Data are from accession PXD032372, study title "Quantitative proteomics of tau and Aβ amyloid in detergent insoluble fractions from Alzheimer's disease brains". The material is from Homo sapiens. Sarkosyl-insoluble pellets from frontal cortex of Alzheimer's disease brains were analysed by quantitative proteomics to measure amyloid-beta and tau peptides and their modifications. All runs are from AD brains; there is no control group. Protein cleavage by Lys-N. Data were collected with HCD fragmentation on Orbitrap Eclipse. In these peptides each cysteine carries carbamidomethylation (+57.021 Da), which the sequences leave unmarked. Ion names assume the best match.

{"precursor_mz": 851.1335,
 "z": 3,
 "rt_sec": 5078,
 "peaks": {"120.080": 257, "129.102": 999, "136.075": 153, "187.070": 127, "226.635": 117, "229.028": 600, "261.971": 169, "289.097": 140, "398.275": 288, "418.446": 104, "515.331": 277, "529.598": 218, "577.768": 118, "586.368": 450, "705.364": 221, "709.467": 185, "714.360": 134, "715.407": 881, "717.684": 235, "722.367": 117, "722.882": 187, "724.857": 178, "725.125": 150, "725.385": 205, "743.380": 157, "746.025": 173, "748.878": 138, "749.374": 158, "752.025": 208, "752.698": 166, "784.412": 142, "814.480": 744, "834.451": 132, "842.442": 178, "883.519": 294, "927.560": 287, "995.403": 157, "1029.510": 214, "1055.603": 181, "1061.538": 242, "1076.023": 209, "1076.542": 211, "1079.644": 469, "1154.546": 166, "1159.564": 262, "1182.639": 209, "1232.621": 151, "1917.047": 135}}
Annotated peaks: y5 (515.331) | y6 +A (586.368) | y7 +E (715.407) | y8 +V (814.480) | y9 +L (927.560) | y10 +Q (1055.603) | b4 (398.275) | b7 +PTI (709.467) | b9 +SS (883.519) | b11 +PV (1079.644) | b14++ +CQE (748.878) | b14++ iso1 (749.374)
Peptide: KVVAPTISSPVCQEQLVEAGRLVA, probable
Precursor mass error: -2.1 ppm; Share of listed intensity explained: 37%; Backbone bonds with an ion: 10 of 23; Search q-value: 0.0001; Protein: Talin-1 (TLN1, Q9Y490); Organism: Homo sapiens; Precursor neutral mass: 2550.379 Da